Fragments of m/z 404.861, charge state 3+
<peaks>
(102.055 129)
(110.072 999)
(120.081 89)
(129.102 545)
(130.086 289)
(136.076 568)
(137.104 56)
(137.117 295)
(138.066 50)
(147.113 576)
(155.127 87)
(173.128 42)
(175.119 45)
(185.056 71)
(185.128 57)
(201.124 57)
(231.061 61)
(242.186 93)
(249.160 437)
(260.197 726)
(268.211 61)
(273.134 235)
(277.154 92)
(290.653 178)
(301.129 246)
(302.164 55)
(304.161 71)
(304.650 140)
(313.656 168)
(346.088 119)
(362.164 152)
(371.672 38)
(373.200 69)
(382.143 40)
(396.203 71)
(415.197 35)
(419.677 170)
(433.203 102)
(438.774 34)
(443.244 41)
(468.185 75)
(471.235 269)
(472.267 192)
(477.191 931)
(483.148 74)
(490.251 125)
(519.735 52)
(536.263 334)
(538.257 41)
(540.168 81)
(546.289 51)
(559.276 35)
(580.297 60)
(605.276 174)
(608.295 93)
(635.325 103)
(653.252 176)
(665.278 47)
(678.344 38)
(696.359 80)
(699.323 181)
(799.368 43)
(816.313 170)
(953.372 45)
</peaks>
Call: HYLGHN(+0.98)DDIK (0.99)
Molecular formula: C53H77N15O18
Matched intensity: 69%
Protein: Echinoderm microtubule-associated protein-like 2 (EML2, O95834)
Protein's organism: Homo sapiens
Peaks accounted for:
<peaks>
(102.055 129) = ?
(110.072 999) = imm. H
(120.081 89) = ?
(129.102 545) = y1-H2O
(130.086 289) = y1-NH3
(136.076 568) = imm. Y
(137.104 56) = ?
(137.117 295) = ?
(138.066 50) = ?
(147.113 576) = y1
(155.127 87) = ?
(173.128 42) = ?
(175.119 45) = ?
(185.056 71) = ?
(185.128 57) = ?
(201.124 57) = ?
(231.061 61) = int N(+0.98)D
(242.186 93) = y2-H2O
(249.160 437) = int YL-CO
(260.197 726) = y2
(268.211 61) = ?
(273.134 235) = a2
(277.154 92) = int YL
(290.653 178) = ?
(301.129 246) = b2
(302.164 55) = ?
(304.161 71) = ?
(304.650 140) = b5²⁺
(313.656 168) = ?
(346.088 119) = int N(+0.98)DD
(362.164 152) = b6²⁺
(371.672 38) = y6²⁺
(373.200 69) = ?
(382.143 40) = ?
(396.203 71) = b3-H2O
(415.197 35) = ?
(419.677 170) = b7²⁺
(433.203 102) = ?
(438.774 34) = ?
(443.244 41) = ?
(468.185 75) = b8-H2O²⁺
(471.235 269) = b4
(472.267 192) = ?
(477.191 931) = b8²⁺
(483.148 74) = int HN(+0.98)DD
(490.251 125) = y4
(519.735 52) = ?
(536.263 334) = ?
(538.257 41) = y9²⁺
(540.168 81) = ?
(546.289 51) = ?
(559.276 35) = ?
(580.297 60) = a5
(605.276 174) = y5
(608.295 93) = b5
(635.325 103) = ?
(653.252 176) = ?
(665.278 47) = ?
(678.344 38) = ?
(696.359 80) = ?
(699.323 181) = ?
(799.368 43) = ?
(816.313 170) = ?
(953.372 45) = b8
</peaks>

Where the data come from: Source species: Homo sapiens. Sample details: material: FFPE prostate tissue; extract: whole cell protein extract; method: super-SILAC spike-in, SAX fractionation, Q Exactive. Protein cleavage by trypsin. Fragmentation was done with HCD.